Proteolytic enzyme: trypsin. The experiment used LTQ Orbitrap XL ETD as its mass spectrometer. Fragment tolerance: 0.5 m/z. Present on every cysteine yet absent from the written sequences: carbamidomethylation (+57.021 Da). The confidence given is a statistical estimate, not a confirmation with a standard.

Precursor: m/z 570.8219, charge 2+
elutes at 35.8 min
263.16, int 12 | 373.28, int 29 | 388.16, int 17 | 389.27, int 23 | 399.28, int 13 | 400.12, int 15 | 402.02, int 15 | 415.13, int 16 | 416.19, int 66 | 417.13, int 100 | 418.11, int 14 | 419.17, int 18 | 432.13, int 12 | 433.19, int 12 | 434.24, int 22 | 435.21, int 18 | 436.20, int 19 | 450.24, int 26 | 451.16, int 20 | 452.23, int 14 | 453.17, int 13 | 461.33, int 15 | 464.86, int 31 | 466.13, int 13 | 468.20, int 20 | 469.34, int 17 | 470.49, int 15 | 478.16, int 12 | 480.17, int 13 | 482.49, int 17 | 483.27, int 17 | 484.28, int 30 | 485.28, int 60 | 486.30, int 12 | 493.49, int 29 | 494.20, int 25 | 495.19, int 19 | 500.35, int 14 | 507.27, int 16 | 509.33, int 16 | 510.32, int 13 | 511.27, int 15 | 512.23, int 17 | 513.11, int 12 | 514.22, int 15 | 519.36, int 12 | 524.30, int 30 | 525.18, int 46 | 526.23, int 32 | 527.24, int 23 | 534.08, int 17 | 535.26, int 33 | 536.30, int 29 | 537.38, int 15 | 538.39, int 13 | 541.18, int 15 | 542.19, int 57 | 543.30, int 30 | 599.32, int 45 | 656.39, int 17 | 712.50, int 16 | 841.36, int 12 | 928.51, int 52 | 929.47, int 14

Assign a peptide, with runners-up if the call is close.
LVSELNPNVR
Reliability: 99%

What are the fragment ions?
| m/z | ion |
|---|---|
| 388.16 | y3 |
| 464.86 | y8++ |
| 468.20 | y4-NH3 |
| 485.28 | y4 |
| 486.30 | y4 M+1 |
| 524.30 | b5-H2O |
| 542.19 | b5 |
| 599.32 | y5 |
| 656.39 | b6 |
| 712.50 | y6 |
| 841.36 | y7 |
| 928.51 | y8 |
| 929.47 | y8 M+1 |

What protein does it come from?
Ubiquitin-activating enzyme e1 (TCDM_00192, V5BTG9), residues 104 to 113.